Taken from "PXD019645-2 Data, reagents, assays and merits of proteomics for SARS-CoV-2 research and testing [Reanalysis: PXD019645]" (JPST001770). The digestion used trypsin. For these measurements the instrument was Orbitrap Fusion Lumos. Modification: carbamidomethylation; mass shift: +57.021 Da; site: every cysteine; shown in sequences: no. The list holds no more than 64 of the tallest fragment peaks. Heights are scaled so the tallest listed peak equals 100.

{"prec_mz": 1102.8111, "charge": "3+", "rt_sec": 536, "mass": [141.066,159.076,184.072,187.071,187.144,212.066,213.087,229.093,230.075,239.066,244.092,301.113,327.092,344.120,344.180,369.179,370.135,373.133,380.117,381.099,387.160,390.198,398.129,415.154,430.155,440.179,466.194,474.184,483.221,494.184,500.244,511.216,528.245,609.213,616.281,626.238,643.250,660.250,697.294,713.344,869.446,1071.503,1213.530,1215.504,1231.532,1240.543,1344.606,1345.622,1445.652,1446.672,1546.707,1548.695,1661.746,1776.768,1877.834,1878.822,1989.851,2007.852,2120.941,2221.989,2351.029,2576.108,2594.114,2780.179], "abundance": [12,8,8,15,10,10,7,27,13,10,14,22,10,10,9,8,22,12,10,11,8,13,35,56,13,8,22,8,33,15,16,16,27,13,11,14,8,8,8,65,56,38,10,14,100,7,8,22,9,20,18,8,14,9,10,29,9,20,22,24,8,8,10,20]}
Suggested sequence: ADNNIDANEETLETDDTTICSDRPPENEK
Confidence in the match: very high
Formula: C131H208N38O60S
Matched intensity: 63%
Bonds covered: 15 of 28
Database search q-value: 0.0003
Residues the ladder does not order: A1-D2, D6-E13, S21-D22, P24-E26, N27-K29
Labelled peaks: 159.076 a2, 187.071 b2, 229.093 internal-NN, 230.075 internal-DN, 244.092 internal-NE, 301.113 b3, 344.120 internal-DNN, 344.180 internal-ETL, 373.133 internal-NEE, 387.160 a4, 390.198 y3, 398.129 b4-NH3, 415.154 b4, 430.155 internal-DANE, 474.184 internal-NEET, 500.244 a5, 511.216 b5-NH3, 528.245 b5, 616.281 y10++, 626.238 b6-NH3, 713.344 y6, 869.446 y7, 1071.503 y9, 1213.530 y10-H2O, 1231.532 y10, 1344.606 y11, 1445.652 y12, 1546.707 y13, 1661.746 y14, 1776.768 y15, 1877.834 y16, 1989.851 y17-NH3, 2576.108 b23-H2O, 2594.114 b23